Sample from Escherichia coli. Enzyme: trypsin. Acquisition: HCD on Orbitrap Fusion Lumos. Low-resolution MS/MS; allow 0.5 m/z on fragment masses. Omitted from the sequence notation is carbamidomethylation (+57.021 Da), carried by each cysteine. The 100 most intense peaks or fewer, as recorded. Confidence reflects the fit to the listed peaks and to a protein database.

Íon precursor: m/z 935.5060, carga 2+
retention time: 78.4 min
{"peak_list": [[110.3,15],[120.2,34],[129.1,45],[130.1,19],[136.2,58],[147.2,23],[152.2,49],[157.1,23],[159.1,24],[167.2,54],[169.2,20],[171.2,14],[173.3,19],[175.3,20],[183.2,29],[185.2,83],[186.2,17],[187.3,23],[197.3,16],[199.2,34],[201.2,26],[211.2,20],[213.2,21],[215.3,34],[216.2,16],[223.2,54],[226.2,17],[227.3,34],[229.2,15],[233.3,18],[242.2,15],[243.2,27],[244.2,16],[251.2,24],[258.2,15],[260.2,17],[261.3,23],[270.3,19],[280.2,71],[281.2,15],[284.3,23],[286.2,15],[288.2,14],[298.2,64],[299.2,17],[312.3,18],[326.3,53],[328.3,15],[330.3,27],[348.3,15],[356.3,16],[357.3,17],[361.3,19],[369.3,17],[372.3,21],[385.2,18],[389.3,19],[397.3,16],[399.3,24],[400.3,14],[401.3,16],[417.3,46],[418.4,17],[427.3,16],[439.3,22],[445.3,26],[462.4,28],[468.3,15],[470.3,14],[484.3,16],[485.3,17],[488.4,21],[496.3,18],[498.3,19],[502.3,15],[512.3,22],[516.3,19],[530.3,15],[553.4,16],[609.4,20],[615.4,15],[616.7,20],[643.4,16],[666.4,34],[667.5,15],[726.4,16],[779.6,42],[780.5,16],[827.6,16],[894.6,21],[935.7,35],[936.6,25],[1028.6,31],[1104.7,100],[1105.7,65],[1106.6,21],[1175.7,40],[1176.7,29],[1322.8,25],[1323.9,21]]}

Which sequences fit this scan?
  SYPSLFAPLDLGFTTLK (high, 99%)

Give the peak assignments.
[(120.2, "F immonium"), (129.1, "y1-H2O"), (136.2, "Y immonium"), (147.2, "y1"), (223.2, "a2"), (242.2, "y2-H2O"), (243.2, "y2-NH3"), (251.2, "b2"), (260.2, "y2"), (330.3, "b3-H2O"), (348.3, "b3"), (361.3, "y3"), (417.3, "b4-H2O"), (418.4, "b4-H2O iso1"), (445.3, "y4-NH3"), (462.4, "y4"), (530.3, "b5-H2O"), (609.4, "y5"), (666.4, "y6"), (667.5, "y6 iso1"), (779.6, "y7"), (780.5, "y7 iso1"), (894.6, "y8"), (1104.7, "y10"), (1105.7, "y10 iso1"), (1175.7, "y11"), (1176.7, "y11 iso1"), (1322.8, "y12"), (1323.9, "y12 iso1")]